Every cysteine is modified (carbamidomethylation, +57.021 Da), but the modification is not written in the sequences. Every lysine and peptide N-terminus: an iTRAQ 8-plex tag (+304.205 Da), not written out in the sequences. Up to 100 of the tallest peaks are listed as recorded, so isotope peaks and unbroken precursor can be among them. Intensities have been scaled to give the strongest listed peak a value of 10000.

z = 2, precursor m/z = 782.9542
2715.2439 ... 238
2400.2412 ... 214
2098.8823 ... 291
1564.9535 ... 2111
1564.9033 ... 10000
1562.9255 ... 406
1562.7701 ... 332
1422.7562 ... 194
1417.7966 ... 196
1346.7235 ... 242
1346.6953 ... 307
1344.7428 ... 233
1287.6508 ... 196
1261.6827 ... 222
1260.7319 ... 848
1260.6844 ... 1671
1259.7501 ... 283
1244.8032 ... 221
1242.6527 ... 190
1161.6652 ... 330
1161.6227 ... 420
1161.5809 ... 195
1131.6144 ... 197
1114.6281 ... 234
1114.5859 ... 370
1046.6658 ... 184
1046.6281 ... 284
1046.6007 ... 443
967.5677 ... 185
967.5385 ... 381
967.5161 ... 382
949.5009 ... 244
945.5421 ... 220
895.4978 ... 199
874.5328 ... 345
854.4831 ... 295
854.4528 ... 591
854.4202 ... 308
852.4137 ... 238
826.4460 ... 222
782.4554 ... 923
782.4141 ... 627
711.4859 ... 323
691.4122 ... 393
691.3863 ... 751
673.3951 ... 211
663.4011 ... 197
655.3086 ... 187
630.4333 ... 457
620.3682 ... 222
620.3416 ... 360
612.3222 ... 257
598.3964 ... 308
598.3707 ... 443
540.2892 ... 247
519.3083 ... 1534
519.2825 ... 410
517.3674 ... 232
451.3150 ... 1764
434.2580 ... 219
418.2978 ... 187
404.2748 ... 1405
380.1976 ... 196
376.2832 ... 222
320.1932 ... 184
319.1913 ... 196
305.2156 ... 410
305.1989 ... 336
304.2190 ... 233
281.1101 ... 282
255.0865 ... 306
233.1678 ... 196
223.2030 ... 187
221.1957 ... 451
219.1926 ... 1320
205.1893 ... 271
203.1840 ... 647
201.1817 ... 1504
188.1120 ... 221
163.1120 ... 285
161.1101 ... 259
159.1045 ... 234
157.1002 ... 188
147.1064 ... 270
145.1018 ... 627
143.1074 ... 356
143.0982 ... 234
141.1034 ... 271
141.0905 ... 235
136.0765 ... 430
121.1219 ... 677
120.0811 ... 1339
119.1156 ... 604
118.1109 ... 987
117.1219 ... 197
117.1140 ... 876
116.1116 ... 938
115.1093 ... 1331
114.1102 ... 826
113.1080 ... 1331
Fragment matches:
  451.32 y1
  519.31 b2
  404.27 b1
  113.11 tag reporter
  115.11 tag reporter
  118.11 tag reporter
  116.11 tag reporter
  117.11 tag reporter
  114.11 tag reporter
  691.39 b4
  121.12 tag reporter
  119.12 tag reporter
  854.45 b5
  136.08 immonium Y
  967.54 b6
  874.53 y4
  1161.67 y7
  598.40 y2
  1046.63 y6
  1114.63 b7
  376.28 a1
  673.40 b4-H2O
  117.12 tag reporter
  663.40 a4
Best candidate: VDTAYLFK [0.95]
Calculated mass: 1563.9122 Da | Mass error: -11.7 ppm | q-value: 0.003 | Measured neutral mass: 1563.894 Da | Residues whose order the peaks leave open: T3-A4

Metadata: This one is from Arachis hypogaea. Sample details: run type: fraction series; material: shell; extract: high-pH reversed-phase peptide fraction; itraq channels: mixed treatment conditions. The digestion used trypsin. The spectra were recorded on TripleTOF 5600.